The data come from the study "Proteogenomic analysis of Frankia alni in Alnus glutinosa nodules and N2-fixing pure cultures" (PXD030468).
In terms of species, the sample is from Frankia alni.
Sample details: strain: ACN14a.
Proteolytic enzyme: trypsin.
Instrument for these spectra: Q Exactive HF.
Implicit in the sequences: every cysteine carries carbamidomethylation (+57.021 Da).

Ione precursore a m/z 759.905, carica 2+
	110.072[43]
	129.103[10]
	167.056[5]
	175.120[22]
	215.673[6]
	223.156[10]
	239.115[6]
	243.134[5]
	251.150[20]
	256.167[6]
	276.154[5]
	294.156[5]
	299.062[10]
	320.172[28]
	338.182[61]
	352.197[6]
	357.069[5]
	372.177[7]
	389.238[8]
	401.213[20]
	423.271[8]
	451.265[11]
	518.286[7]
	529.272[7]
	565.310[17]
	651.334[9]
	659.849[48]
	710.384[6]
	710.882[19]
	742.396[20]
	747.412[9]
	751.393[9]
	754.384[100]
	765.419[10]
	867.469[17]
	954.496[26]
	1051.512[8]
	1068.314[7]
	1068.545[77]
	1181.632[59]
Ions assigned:
| m/z | ion |
|---|---|
| 110.072 | imm H |
| 175.120 | y_1 |
| 223.156 | internal HL-CO |
| 239.115 | internal TH |
| 251.150 | internal HL |
| 320.172 | b_3-H2O |
| 338.182 | b_3 |
| 352.197 | internal THL |
| 401.213 | y_3 |
| 423.271 | a_4 |
| 451.265 | b_4 |
| 529.272 | y_5 |
| 565.310 | b_5 |
| 651.334 | y_12-NH3^2 |
| 659.849 | y_12^2 |
| 710.384 | y_13^2 |
| 747.412 | b_7-H2O |
| 751.393 | prec-NH3^2 |
| 754.384 | y_7 |
| 765.419 | b_7 |
| 867.469 | y_8 |
| 954.496 | y_9 |
| 1051.512 | y_10-NH3 |
| 1068.545 | y_10 |
| 1181.632 | y_11 |
Best match: VTHLNSLPQGAPER (high)
Modified residues: none
Matched intensity: 84%
Cleavages seen: 10 of 13
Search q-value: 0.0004
Protein's organism: Frankia alni
Neutral mass: 1517.795 Da
Order taken from the database: P8-Q9, G10-A11, P12-E13